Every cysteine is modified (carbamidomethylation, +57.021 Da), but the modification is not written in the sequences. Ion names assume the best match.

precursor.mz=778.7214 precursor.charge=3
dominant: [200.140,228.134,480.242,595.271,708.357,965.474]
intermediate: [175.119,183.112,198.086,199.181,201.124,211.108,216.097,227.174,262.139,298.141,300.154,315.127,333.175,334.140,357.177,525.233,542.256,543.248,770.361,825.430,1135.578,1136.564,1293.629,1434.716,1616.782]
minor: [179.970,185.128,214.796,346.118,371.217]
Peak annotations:
ion	m/z
y2	262.139
y3	333.175
y4	480.242
y5	595.271
y5 2+	298.141
y6	708.357
y8	965.474
y10	1135.578
y12	1293.629
b2	228.134
b3	357.177
b5	542.256
b7	770.361
b2-NH3	211.108
b5-NH3	525.233
a2	200.140
internal-AI	185.128
internal-GTG-H2O	198.086
internal-GTG	216.097
internal-AID	300.154
internal-ENA	315.127
internal-DFA	334.140
Best match: NLENAIDLGTGTGLWAIDFADK
Confidence: strong, 90%
Close rivals: none
Modified residues: none
Molecular formula: C104H160N26O35
Precursor mass error: -5.0 ppm
Intensity explained: 83%
Bonds covered: 12 of 21
Protein: S-adenosyl-L-methionine-dependent methyltransferase (SMACR_12882, A0A8S8ZDQ9)
Residues: 51-72
Species: Sordaria macrospora
Observed mass: 2333.142 Da

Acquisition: The sample is from Sordaria macrospora. Experimental condition: strain: R19027 (wild type); genotype: wild type; genome: PRJNA391581; material: mycelium; time: 7 days; medium: BMM liquid medium; method: trypsin digestion, pH 8. The sample was digested using trypsin.